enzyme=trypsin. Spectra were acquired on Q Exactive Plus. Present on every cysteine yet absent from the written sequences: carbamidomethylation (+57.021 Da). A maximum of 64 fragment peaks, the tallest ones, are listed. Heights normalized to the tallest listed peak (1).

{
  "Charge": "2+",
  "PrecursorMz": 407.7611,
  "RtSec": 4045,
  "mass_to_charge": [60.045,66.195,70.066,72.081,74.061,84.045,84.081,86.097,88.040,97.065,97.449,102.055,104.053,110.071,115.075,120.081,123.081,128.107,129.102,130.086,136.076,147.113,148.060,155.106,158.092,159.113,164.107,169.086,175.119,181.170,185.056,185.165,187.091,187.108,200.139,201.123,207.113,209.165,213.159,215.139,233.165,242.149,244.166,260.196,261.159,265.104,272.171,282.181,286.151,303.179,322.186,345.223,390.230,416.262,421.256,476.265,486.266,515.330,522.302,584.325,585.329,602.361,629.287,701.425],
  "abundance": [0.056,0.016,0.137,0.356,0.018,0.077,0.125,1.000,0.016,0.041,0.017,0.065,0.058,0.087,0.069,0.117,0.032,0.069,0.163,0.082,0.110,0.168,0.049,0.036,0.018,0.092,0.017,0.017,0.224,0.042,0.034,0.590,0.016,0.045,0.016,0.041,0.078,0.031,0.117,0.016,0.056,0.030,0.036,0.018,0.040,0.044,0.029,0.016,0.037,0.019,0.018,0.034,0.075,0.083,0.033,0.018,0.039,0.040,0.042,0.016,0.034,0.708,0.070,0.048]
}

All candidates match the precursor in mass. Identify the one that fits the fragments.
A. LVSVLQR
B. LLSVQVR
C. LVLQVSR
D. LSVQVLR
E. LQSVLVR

A fits best.

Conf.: 99%
Annotated peaks:
y(1): 175.119
y(2): 303.179
y(3): 416.262
y(4): 515.330
y(5): 602.361
y(6): 701.425
b(2): 213.159
y(1)-17: 158.092
y(2)-17: 286.151
y(5)-17: 585.329
b(3)-18: 282.181
a(2): 185.165
internal VS-28: 159.113
internal VS: 187.108
internal LQ: 242.149
imm(S): 60.045
imm(V): 72.081
imm(Q-17): 84.045
imm(L/I): 86.097